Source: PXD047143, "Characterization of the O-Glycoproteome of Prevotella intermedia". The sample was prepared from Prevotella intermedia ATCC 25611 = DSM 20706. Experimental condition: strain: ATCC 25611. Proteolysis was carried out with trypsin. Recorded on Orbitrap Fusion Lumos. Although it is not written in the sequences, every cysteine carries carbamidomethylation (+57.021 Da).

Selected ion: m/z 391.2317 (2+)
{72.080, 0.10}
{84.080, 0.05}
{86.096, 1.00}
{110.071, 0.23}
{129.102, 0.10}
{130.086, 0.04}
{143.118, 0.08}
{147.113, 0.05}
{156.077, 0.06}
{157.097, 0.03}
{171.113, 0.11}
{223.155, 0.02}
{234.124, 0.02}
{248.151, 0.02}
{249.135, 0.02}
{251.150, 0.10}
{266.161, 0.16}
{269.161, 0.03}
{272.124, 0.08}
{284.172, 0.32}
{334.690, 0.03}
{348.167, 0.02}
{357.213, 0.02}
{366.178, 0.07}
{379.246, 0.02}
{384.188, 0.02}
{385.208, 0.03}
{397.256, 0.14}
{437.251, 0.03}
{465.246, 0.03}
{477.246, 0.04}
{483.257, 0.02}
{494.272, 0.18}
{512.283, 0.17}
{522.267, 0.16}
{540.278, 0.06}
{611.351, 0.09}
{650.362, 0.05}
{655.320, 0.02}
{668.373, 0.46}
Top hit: LGVDLHK
ID confidence: very strong
Mods: none; Molecular formula: C35H60N10O10; Calculated monoisotopic mass: 780.4494 Da; Mass error: -0.7 ppm; Intensity explained: 88%; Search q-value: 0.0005; Order taken from the database: none
Annotated peaks:
{72.080, 0.10} Imm-V
{84.080, 0.05} Imm-K-NH3
{86.096, 1.00} Imm-L/I
{110.071, 0.23} Imm-H
{129.102, 0.10} y1-H2O
{130.086, 0.04} y1-NH3
{143.118, 0.08} a2
{147.113, 0.05} y1
{156.077, 0.06} unassigned
{157.097, 0.03} internal GV
{171.113, 0.11} b2
{223.155, 0.02} internal LH-CO
{234.124, 0.02} unassigned
{248.151, 0.02} unassigned
{249.135, 0.02} unassigned
{251.150, 0.10} internal LH
{266.161, 0.16} y2-H2O
{269.161, 0.03} unassigned
{272.124, 0.08} internal GVD
{284.172, 0.32} y2
{334.690, 0.03} y6++
{348.167, 0.02} unassigned
{357.213, 0.02} a4
{366.178, 0.07} internal DLH
{379.246, 0.02} y3-H2O
{384.188, 0.02} unassigned
{385.208, 0.03} b4
{397.256, 0.14} y3
{437.251, 0.03} unassigned
{465.246, 0.03} internal VDLH
{477.246, 0.04} unassigned
{483.257, 0.02} unassigned
{494.272, 0.18} y4-H2O
{512.283, 0.17} y4
{522.267, 0.16} unassigned
{540.278, 0.06} unassigned
{611.351, 0.09} y5
{650.362, 0.05} y6-H2O
{655.320, 0.02} unassigned
{668.373, 0.46} y6